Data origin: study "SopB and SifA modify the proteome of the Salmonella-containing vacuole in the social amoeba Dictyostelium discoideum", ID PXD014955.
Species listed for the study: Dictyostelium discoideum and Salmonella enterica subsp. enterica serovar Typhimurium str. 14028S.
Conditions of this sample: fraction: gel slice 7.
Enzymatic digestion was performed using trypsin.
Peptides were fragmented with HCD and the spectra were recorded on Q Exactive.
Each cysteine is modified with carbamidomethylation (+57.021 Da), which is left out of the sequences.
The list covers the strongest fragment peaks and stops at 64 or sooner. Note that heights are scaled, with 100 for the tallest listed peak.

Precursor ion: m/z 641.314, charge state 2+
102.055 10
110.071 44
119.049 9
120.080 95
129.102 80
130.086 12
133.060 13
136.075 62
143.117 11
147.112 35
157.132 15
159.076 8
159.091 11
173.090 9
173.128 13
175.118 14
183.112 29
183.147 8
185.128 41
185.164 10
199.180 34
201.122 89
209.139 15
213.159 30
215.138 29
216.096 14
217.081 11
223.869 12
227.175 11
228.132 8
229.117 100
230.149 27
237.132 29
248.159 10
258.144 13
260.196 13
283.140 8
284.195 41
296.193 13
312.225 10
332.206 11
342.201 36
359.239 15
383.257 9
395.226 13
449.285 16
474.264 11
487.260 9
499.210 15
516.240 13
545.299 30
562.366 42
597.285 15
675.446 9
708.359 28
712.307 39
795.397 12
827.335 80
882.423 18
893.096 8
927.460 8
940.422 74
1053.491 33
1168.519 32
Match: IN[Deamidated]LLDDSDFTK
Reliability: 99%
Other possibilities: none
PTMs: deamidation on N2
Bonds covered: 9 of 10
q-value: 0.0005
Observed mass: 1280.613 Da
Residues whose order the peaks leave open: S7-D8
Assigned peaks: 120.080 (immonium F), 129.102 (y1-H2O+), 130.086 (y1-NH3+), 147.112 (y1+), 199.180 (LL-CO internal), 201.122 (a2+), 227.175 (LL internal), 229.117 (b2+), 230.149 (y2-H2O+), 248.159 (y2+), 342.201 (b3+), 395.226 (y3+), 597.285 (y5+), 712.307 (y6+), 827.335 (y7+), 940.422 (y8+), 1053.491 (y9+), 1168.519 (y10+)